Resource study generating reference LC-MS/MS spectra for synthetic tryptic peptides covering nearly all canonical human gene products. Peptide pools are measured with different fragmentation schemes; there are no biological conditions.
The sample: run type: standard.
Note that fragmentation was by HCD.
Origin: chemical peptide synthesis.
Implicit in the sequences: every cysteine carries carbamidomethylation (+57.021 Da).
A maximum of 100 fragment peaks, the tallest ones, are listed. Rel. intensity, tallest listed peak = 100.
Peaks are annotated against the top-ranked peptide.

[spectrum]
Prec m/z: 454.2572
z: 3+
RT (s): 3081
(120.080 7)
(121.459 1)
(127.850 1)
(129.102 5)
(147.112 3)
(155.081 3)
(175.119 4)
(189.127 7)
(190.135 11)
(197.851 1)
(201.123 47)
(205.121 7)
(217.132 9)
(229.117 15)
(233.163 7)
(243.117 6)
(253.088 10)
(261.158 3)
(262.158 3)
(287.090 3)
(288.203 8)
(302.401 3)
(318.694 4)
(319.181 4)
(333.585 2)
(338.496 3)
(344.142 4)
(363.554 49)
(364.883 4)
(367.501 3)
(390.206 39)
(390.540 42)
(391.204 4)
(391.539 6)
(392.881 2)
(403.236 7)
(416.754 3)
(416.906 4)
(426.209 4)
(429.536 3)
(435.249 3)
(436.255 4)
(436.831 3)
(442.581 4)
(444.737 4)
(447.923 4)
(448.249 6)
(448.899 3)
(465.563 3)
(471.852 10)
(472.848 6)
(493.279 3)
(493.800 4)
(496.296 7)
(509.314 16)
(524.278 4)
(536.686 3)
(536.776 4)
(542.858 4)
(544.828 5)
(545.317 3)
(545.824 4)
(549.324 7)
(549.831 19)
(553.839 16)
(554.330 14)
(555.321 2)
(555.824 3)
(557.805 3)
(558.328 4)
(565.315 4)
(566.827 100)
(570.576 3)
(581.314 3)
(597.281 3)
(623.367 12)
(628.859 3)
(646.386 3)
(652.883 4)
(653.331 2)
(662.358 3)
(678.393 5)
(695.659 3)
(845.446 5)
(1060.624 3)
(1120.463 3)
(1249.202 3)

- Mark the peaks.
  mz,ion
175.119,y1 +R
288.203,y2 +L
509.314,y8^2+
566.827,y9^2+ +D
623.367,y10^2+ +L
229.117,b2 +DL
344.142,b3 +D
201.123,a2
448.249,precursor-H2O^3+
120.080,Imm-F

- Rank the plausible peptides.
  DLDLVFRVDLR [secure, 99%]

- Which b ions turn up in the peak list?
  b2 and b3.

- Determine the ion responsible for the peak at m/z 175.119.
  For m/z 175.119, the assignment is y1: the last residue (R), charge 1+.